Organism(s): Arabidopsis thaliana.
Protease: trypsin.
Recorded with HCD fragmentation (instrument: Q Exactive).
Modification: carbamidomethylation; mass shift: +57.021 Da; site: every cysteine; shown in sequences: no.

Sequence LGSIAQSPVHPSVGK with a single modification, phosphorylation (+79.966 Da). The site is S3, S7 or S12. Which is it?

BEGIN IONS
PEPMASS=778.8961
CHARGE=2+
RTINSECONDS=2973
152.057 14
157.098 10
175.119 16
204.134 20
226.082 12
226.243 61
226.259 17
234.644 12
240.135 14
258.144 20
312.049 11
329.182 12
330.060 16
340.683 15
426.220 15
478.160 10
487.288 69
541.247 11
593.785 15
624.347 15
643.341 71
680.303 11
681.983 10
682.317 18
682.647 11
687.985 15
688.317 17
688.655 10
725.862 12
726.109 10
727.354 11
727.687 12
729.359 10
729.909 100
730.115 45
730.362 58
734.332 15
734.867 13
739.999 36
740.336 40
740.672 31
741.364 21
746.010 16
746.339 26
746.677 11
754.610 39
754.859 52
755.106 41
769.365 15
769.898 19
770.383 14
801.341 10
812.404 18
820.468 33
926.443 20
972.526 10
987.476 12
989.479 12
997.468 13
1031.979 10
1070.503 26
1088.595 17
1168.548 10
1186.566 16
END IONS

S7 carries the modification: LGSIAQS[Phospho]PVHPSVGK. On the basis of b3 at 258.144, y11^2 at 593.785 and y11 at 1186.566, the site that fits is S7, not S3. S7 fits y5 at 487.288, y8 at 820.468 and b10 at 1070.503; the alternative, S12, fails to.

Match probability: 0.99
Peak identities: [(204.134, "y2"), (487.288, "y5"), (624.347, "y6"), (820.468, "y8"), (1186.566, "y11"), (593.785, "y11^2"), (258.144, "b3"), (1070.503, "b10"), (1088.595, "y11-H3PO4"), (1168.548, "y11-H2O"), (240.135, "b3-H2O"), (972.526, "b10-H3PO4"), (729.909, "p-H3PO4^2"), (769.898, "p-H2O^2"), (770.383, "p-NH3^2"), (329.182, "GSIA internal")]